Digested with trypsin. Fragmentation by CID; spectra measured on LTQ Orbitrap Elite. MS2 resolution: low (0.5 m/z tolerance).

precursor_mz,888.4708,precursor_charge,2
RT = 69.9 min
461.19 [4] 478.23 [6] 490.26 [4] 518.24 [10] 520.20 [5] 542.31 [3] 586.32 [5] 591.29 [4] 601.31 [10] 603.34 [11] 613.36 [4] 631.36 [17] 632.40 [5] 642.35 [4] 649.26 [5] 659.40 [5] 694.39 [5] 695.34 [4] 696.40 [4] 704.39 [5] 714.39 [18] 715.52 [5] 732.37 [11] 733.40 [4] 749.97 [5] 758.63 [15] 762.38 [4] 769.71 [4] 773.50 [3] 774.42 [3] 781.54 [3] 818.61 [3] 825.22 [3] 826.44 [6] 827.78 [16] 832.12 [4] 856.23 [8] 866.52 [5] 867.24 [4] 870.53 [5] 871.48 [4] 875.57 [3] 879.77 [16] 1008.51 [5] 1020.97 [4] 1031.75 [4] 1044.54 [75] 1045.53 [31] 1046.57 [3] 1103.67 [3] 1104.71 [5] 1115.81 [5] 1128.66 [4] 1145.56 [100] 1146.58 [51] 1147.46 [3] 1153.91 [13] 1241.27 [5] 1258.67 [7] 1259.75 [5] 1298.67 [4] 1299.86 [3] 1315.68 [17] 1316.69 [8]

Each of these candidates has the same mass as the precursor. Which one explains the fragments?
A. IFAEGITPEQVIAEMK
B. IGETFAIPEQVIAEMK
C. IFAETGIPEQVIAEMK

Candidate A: IFAEGITPEQVIAEMK.

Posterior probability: 0.99
Assigned peaks: y4 = 478.23, y5 = 591.29, y9 = 1044.54, y10 = 1145.56, y11 = 1258.67, y12 = 1315.68, y14++ = 758.63, b5 = 518.24, b6 = 631.36, b7 = 732.37, b6-H2O = 613.36, b7-H2O = 714.39, a5 = 490.26, a6 = 603.34, a7 = 704.39, p-H2O++ = 879.77, b6 13C = 632.40, b7-H2O 13C = 715.52, b7 13C = 733.40, y9 13C = 1045.53, y10 13C = 1146.58, y11 13C = 1259.75, y12 13C = 1316.69